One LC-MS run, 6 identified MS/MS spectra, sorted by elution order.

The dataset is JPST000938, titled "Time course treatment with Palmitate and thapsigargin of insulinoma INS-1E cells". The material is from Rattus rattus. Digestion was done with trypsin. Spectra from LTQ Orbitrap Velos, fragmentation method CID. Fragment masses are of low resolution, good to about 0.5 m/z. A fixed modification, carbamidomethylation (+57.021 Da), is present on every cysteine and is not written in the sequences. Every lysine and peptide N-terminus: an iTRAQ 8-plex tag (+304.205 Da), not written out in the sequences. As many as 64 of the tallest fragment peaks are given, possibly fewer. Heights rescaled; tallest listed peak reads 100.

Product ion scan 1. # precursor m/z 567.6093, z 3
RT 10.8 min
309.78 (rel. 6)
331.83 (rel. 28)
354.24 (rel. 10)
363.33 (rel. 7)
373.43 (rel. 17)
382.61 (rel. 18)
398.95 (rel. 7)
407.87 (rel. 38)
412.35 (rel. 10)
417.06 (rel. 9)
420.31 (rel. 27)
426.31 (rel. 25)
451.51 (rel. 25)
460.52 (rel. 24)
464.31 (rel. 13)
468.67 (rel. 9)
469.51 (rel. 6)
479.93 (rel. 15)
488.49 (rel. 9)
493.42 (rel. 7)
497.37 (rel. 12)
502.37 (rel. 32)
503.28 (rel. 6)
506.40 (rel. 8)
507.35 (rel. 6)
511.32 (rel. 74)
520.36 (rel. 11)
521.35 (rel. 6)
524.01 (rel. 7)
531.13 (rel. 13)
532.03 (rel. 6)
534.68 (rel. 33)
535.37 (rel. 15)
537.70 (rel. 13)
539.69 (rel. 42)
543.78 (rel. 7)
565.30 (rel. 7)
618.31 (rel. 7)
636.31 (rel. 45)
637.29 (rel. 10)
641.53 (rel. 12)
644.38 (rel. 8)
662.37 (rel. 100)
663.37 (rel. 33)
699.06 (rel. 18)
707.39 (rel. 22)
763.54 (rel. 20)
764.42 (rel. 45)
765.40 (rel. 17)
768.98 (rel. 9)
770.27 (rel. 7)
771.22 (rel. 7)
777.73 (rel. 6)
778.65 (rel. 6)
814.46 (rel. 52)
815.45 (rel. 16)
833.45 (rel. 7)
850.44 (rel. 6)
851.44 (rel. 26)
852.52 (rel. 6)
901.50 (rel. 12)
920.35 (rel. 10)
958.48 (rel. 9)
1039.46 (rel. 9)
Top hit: DSEAGSSTPTTSTR, confident, 99%
Calculated mass: 1699.8167 Da
Error: -6.3 ppm
Source protein: SWI/SNF-related matrix-associated actin-dependent regulator of chromatin subfamily A member 4 (Smarca4, Q8K1P7)
Protein positions: 1383-1396
Measured neutral mass: 1699.806 Da
Marked peaks:
309.78 (rel. 6) <unknown>
331.83 (rel. 28) <y_6²⁺>
354.24 (rel. 10) <unknown>
363.33 (rel. 7) <y_3>
373.43 (rel. 17) <unknown>
382.61 (rel. 18) <unknown>
398.95 (rel. 7) <unknown>
407.87 (rel. 38) <unknown>
412.35 (rel. 10) <unknown>
417.06 (rel. 9) <unknown>
420.31 (rel. 27) <b_1>
426.31 (rel. 25) <unknown>
451.51 (rel. 25) <unknown>
460.52 (rel. 24) <unknown>
464.31 (rel. 13) <y_4>
468.67 (rel. 9) <unknown>
469.51 (rel. 6) <unknown>
479.93 (rel. 15) <unknown>
488.49 (rel. 9) <unknown>
493.42 (rel. 7) <unknown>
497.37 (rel. 12) <unknown>
502.37 (rel. 32) <unknown>
503.28 (rel. 6) <unknown>
506.40 (rel. 8) <unknown>
507.35 (rel. 6) <b_2>
511.32 (rel. 74) <b_8-H2O²⁺>
520.36 (rel. 11) <b_8²⁺>
521.35 (rel. 6) <unknown>
524.01 (rel. 7) <unknown>
531.13 (rel. 13) <unknown>
532.03 (rel. 6) <unknown>
534.68 (rel. 33) <unknown>
535.37 (rel. 15) <unknown>
537.70 (rel. 13) <unknown>
539.69 (rel. 42) <unknown>
543.78 (rel. 7) <unknown>
565.30 (rel. 7) <y_5>
618.31 (rel. 7) <b_3-H2O>
636.31 (rel. 45) <b_3>
637.29 (rel. 10) <b_3 M+1>
641.53 (rel. 12) <y_13²⁺>
644.38 (rel. 8) <y_6-H2O>
662.37 (rel. 100) <y_6>
663.37 (rel. 33) <y_6 M+1>
699.06 (rel. 18) <unknown>
707.39 (rel. 22) <b_4>
763.54 (rel. 20) <y_7>
764.42 (rel. 45) <b_5>
765.40 (rel. 17) <b_5 M+1>
768.98 (rel. 9) <unknown>
770.27 (rel. 7) <unknown>
771.22 (rel. 7) <unknown>
777.73 (rel. 6) <unknown>
778.65 (rel. 6) <unknown>
814.46 (rel. 52) <unknown>
815.45 (rel. 16) <unknown>
833.45 (rel. 7) <unknown>
850.44 (rel. 6) <y_8>
851.44 (rel. 26) <b_6>
852.52 (rel. 6) <b_6 M+1>
901.50 (rel. 12) <unknown>
920.35 (rel. 10) <unknown>
958.48 (rel. 9) <unknown>
1039.46 (rel. 9) <b_8>

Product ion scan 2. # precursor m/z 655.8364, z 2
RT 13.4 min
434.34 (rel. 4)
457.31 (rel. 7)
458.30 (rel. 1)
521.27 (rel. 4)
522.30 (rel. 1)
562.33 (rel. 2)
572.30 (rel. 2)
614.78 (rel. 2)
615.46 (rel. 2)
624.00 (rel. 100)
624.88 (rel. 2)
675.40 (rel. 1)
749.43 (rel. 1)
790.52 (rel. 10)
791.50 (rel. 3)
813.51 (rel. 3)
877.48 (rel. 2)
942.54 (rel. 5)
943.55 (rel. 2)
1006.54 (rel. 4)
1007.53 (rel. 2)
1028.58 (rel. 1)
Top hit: EQLDM[Oxidation]AGAR, probable, 90%
Calculated mass: 1309.6603 Da
Error: -1.6 ppm
Measured neutral mass: 1309.658 Da
Marked peaks:
434.34 (rel. 4) <b_1>
457.31 (rel. 7) <unknown>
458.30 (rel. 1) <unknown>
521.27 (rel. 4) <y_5>
522.30 (rel. 1) <y_5 M+1>
562.33 (rel. 2) <b_2>
572.30 (rel. 2) <unknown>
614.78 (rel. 2) <unknown>
615.46 (rel. 2) <unknown>
624.00 (rel. 100) <unknown>
624.88 (rel. 2) <unknown>
675.40 (rel. 1) <unknown>
749.43 (rel. 1) <unknown>
790.52 (rel. 10) <b_4>
791.50 (rel. 3) <b_4 M+1>
813.51 (rel. 3) <unknown>
877.48 (rel. 2) <y_8>
942.54 (rel. 5) <unknown>
943.55 (rel. 2) <unknown>
1006.54 (rel. 4) <unknown>
1007.53 (rel. 2) <unknown>
1028.58 (rel. 1) <unknown>

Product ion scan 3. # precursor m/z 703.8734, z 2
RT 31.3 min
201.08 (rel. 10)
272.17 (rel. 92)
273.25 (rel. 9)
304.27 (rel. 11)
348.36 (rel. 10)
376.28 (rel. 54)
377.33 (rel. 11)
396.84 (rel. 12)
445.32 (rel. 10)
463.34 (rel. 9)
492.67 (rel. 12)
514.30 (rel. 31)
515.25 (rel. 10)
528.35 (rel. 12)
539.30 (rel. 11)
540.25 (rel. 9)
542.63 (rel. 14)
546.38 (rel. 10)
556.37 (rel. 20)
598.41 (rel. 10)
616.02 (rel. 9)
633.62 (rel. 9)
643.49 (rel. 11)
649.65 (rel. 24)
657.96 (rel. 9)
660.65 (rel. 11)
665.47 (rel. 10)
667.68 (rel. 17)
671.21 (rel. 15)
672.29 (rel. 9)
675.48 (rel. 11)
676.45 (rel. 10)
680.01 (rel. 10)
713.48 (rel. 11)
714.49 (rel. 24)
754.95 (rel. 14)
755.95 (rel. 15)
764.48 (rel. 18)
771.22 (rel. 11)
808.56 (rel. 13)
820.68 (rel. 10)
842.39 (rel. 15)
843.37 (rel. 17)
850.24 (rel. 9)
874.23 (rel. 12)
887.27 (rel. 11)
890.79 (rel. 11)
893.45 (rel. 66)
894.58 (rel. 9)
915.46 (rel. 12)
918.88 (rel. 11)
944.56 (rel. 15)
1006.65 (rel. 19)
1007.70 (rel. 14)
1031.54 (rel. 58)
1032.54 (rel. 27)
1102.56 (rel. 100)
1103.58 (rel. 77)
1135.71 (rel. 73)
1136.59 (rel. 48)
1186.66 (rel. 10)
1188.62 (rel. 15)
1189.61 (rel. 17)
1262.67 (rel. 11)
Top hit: ASTEAELEPR, confident, 99%
Calculated mass: 1405.7356 Da
Error: -2.4 ppm
Measured neutral mass: 1405.732 Da
Marked peaks:
201.08 (rel. 10) <unknown>
272.17 (rel. 92) <y_2>
273.25 (rel. 9) <unknown>
304.27 (rel. 11) <unknown>
348.36 (rel. 10) <a_1>
376.28 (rel. 54) <b_1>
377.33 (rel. 11) <b_1 M+1>
396.84 (rel. 12) <unknown>
445.32 (rel. 10) <b_2-H2O>
463.34 (rel. 9) <b_2>
492.67 (rel. 12) <unknown>
514.30 (rel. 31) <y_4>
515.25 (rel. 10) <y_4 M+1>
528.35 (rel. 12) <unknown>
539.30 (rel. 11) <unknown>
540.25 (rel. 9) <unknown>
542.63 (rel. 14) <unknown>
546.38 (rel. 10) <b_3-H2O>
556.37 (rel. 20) <unknown>
598.41 (rel. 10) <unknown>
616.02 (rel. 9) <unknown>
633.62 (rel. 9) <unknown>
643.49 (rel. 11) <y_5>
649.65 (rel. 24) <unknown>
657.96 (rel. 9) <unknown>
660.65 (rel. 11) <unknown>
665.47 (rel. 10) <a_4>
667.68 (rel. 17) <unknown>
671.21 (rel. 15) <unknown>
672.29 (rel. 9) <unknown>
675.48 (rel. 11) <b_4-H2O>
676.45 (rel. 10) <unknown>
680.01 (rel. 10) <unknown>
713.48 (rel. 11) <unknown>
714.49 (rel. 24) <y_6>
754.95 (rel. 14) <unknown>
755.95 (rel. 15) <unknown>
764.48 (rel. 18) <b_5>
771.22 (rel. 11) <unknown>
808.56 (rel. 13) <unknown>
820.68 (rel. 10) <unknown>
842.39 (rel. 15) <unknown>
843.37 (rel. 17) <y_7>
850.24 (rel. 9) <unknown>
874.23 (rel. 12) <unknown>
887.27 (rel. 11) <unknown>
890.79 (rel. 11) <unknown>
893.45 (rel. 66) <b_6>
894.58 (rel. 9) <b_6 M+1>
915.46 (rel. 12) <unknown>
918.88 (rel. 11) <unknown>
944.56 (rel. 15) <y_8>
1006.65 (rel. 19) <b_7>
1007.70 (rel. 14) <b_7 M+1>
1031.54 (rel. 58) <y_9>
1032.54 (rel. 27) <y_9 M+1>
1102.56 (rel. 100) <unknown>
1103.58 (rel. 77) <unknown>
1135.71 (rel. 73) <b_8>
1136.59 (rel. 48) <b_8 M+1>
1186.66 (rel. 10) <unknown>
1188.62 (rel. 15) <unknown>
1189.61 (rel. 17) <unknown>
1262.67 (rel. 11) <unknown>

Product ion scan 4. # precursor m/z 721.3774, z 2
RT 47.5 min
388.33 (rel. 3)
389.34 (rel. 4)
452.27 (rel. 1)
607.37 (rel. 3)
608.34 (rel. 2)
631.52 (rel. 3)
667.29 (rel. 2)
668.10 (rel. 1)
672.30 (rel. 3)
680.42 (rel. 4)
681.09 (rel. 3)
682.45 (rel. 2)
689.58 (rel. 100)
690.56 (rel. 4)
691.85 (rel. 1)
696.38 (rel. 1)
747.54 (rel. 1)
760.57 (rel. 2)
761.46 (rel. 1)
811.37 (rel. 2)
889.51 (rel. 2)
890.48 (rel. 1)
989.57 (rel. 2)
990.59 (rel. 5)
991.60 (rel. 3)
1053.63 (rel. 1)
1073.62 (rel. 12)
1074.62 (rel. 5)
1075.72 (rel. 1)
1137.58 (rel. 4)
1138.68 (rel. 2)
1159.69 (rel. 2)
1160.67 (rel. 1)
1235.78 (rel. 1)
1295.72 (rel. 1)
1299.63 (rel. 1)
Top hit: M[Oxidation]TEELETLR, probable, 90%
Calculated mass: 1440.7437 Da
Error: -2.4 ppm
Source protein: Serine/threonine-protein kinase MRCK beta (Cdc42bpb, Q7TT49)
Protein positions: 842-850
Measured neutral mass: 1440.740 Da
Marked peaks:
388.33 (rel. 3) <unknown>
389.34 (rel. 4) <y_3>
452.27 (rel. 1) <unknown>
607.37 (rel. 3) <unknown>
608.34 (rel. 2) <unknown>
631.52 (rel. 3) <y_5>
667.29 (rel. 2) <unknown>
668.10 (rel. 1) <unknown>
672.30 (rel. 3) <unknown>
680.42 (rel. 4) <unknown>
681.09 (rel. 3) <unknown>
682.45 (rel. 2) <b_3>
689.58 (rel. 100) <unknown>
690.56 (rel. 4) <unknown>
691.85 (rel. 1) <unknown>
696.38 (rel. 1) <unknown>
747.54 (rel. 1) <unknown>
760.57 (rel. 2) <unknown>
761.46 (rel. 1) <unknown>
811.37 (rel. 2) <b_4>
889.51 (rel. 2) <unknown>
890.48 (rel. 1) <unknown>
989.57 (rel. 2) <unknown>
990.59 (rel. 5) <y_8>
991.60 (rel. 3) <y_8 M+1>
1053.63 (rel. 1) <b_6>
1073.62 (rel. 12) <unknown>
1074.62 (rel. 5) <unknown>
1075.72 (rel. 1) <unknown>
1137.58 (rel. 4) <b_7-NH3>
1138.68 (rel. 2) <b_7-NH3 M+1>
1159.69 (rel. 2) <unknown>
1160.67 (rel. 1) <unknown>
1235.78 (rel. 1) <unknown>
1295.72 (rel. 1) <unknown>
1299.63 (rel. 1) <unknown>

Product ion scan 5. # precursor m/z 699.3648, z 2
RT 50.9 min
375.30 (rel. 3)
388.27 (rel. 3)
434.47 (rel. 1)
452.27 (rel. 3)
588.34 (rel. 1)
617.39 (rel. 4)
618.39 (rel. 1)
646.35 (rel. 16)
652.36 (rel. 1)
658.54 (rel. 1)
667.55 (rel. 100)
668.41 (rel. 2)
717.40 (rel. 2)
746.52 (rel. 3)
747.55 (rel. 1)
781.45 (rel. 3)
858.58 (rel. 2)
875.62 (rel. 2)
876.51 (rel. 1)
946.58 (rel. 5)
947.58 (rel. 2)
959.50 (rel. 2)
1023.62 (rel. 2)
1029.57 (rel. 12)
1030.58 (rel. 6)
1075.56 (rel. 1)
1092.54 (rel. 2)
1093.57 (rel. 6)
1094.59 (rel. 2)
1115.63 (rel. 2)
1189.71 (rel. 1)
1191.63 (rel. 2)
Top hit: M[Oxidation]AEELESLR, probable, 90%
Calculated mass: 1396.7175 Da
Error: -1.7 ppm
Source protein: non-specific serine/threonine protein kinase (Cdc42bpg, D3Z837)
Protein positions: 711-719
Measured neutral mass: 1396.715 Da
Marked peaks:
375.30 (rel. 3) <y_3>
388.27 (rel. 3) <unknown>
434.47 (rel. 1) <unknown>
452.27 (rel. 3) <b_1>
588.34 (rel. 1) <unknown>
617.39 (rel. 4) <y_5>
618.39 (rel. 1) <y_5 M+1>
646.35 (rel. 16) <unknown>
652.36 (rel. 1) <b_3>
658.54 (rel. 1) <unknown>
667.55 (rel. 100) <unknown>
668.41 (rel. 2) <unknown>
717.40 (rel. 2) <unknown>
746.52 (rel. 3) <y_6>
747.55 (rel. 1) <y_6 M+1>
781.45 (rel. 3) <b_4>
858.58 (rel. 2) <unknown>
875.62 (rel. 2) <unknown>
876.51 (rel. 1) <unknown>
946.58 (rel. 5) <y_8>
947.58 (rel. 2) <y_8 M+1>
959.50 (rel. 2) <unknown>
1023.62 (rel. 2) <b_6>
1029.57 (rel. 12) <unknown>
1030.58 (rel. 6) <unknown>
1075.56 (rel. 1) <unknown>
1092.54 (rel. 2) <b_7-H2O>
1093.57 (rel. 6) <b_7-NH3>
1094.59 (rel. 2) <b_7-NH3 M+1>
1115.63 (rel. 2) <unknown>
1189.71 (rel. 1) <unknown>
1191.63 (rel. 2) <unknown>

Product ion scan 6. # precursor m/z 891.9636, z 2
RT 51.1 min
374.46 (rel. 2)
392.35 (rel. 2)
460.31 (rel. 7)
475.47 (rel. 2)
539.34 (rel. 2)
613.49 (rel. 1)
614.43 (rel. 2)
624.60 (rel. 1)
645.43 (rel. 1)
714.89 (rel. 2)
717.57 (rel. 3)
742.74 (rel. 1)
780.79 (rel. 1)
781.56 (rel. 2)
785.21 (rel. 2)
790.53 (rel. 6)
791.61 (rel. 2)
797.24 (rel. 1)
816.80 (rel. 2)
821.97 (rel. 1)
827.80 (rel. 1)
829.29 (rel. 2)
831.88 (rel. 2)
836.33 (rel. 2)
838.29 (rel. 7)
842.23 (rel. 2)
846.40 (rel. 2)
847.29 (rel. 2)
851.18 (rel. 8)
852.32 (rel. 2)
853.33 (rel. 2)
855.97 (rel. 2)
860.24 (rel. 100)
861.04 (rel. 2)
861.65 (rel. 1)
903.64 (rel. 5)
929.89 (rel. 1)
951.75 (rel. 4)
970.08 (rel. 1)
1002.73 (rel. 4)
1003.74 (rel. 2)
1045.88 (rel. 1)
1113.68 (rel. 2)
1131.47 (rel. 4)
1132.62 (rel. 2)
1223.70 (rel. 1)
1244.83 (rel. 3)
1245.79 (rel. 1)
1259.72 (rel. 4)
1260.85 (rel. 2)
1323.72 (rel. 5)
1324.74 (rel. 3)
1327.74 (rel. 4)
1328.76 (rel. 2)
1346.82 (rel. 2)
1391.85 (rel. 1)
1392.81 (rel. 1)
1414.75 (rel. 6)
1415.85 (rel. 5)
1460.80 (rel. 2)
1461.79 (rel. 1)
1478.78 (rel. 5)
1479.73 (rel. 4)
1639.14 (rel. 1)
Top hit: SM[Oxidation]IEVLNTDSTPR, probable, 90%
Calculated mass: 1781.9136 Da
Error: -0.5 ppm
Source protein: Tetratricopeptide repeat domain 13 (Ttc13, A0A8I5YBY2)
Protein positions: 797-809
Measured neutral mass: 1781.913 Da
Marked peaks:
374.46 (rel. 2) <unknown>
392.35 (rel. 2) <unknown>
460.31 (rel. 7) <y_4>
475.47 (rel. 2) <unknown>
539.34 (rel. 2) <unknown>
613.49 (rel. 1) <unknown>
614.43 (rel. 2) <unknown>
624.60 (rel. 1) <unknown>
645.43 (rel. 1) <unknown>
714.89 (rel. 2) <unknown>
717.57 (rel. 3) <unknown>
742.74 (rel. 1) <unknown>
780.79 (rel. 1) <unknown>
781.56 (rel. 2) <b_4>
785.21 (rel. 2) <unknown>
790.53 (rel. 6) <y_7>
791.61 (rel. 2) <y_7 M+1>
797.24 (rel. 1) <unknown>
816.80 (rel. 2) <unknown>
821.97 (rel. 1) <unknown>
827.80 (rel. 1) <unknown>
829.29 (rel. 2) <unknown>
831.88 (rel. 2) <unknown>
836.33 (rel. 2) <unknown>
838.29 (rel. 7) <unknown>
842.23 (rel. 2) <unknown>
846.40 (rel. 2) <unknown>
847.29 (rel. 2) <unknown>
851.18 (rel. 8) <unknown>
852.32 (rel. 2) <unknown>
853.33 (rel. 2) <unknown>
855.97 (rel. 2) <unknown>
860.24 (rel. 100) <unknown>
861.04 (rel. 2) <unknown>
861.65 (rel. 1) <unknown>
903.64 (rel. 5) <y_8>
929.89 (rel. 1) <unknown>
951.75 (rel. 4) <unknown>
970.08 (rel. 1) <unknown>
1002.73 (rel. 4) <y_9>
1003.74 (rel. 2) <y_9 M+1>
1045.88 (rel. 1) <unknown>
1113.68 (rel. 2) <unknown>
1131.47 (rel. 4) <unknown>
1132.62 (rel. 2) <unknown>
1223.70 (rel. 1) <unknown>
1244.83 (rel. 3) <y_11>
1245.79 (rel. 1) <y_11 M+1>
1259.72 (rel. 4) <unknown>
1260.85 (rel. 2) <unknown>
1323.72 (rel. 5) <b_9>
1324.74 (rel. 3) <b_9 M+1>
1327.74 (rel. 4) <unknown>
1328.76 (rel. 2) <unknown>
1346.82 (rel. 2) <unknown>
1391.85 (rel. 1) <unknown>
1392.81 (rel. 1) <unknown>
1414.75 (rel. 6) <unknown>
1415.85 (rel. 5) <unknown>
1460.80 (rel. 2) <unknown>
1461.79 (rel. 1) <unknown>
1478.78 (rel. 5) <unknown>
1479.73 (rel. 4) <unknown>
1639.14 (rel. 1) <unknown>